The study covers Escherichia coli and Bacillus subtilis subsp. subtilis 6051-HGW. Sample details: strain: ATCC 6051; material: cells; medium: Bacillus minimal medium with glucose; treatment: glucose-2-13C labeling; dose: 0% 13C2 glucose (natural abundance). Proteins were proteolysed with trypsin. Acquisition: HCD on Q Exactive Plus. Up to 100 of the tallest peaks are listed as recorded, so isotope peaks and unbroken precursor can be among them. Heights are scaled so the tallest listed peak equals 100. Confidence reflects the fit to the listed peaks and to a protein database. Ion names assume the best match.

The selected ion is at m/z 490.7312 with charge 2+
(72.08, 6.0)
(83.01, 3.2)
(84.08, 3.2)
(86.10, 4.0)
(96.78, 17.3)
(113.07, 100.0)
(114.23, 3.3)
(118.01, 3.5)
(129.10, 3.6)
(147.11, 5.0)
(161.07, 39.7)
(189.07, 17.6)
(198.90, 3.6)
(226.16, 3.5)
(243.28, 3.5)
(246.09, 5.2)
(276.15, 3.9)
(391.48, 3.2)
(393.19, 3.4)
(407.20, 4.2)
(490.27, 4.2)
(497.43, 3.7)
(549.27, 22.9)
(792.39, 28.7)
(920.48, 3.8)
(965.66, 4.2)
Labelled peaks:
mz,ion
72.08,Imm-V
84.08,Imm-K-NH3
129.10,y1-H2O+
147.11,y1+
161.07,a2+
189.07,b2+
246.09,b3+
276.15,y2+
407.20,y3+
549.27,y5+
792.39,y8+
First choice: GMGSVAAMEK
Match probability: 99%
Close rivals: -
Mods: none
Precursor error: +1.2 ppm
Cleavages seen: 6 of 9
Species: Bacillus subtilis
Residues whose order the peaks leave open: G1-M2, S4-V5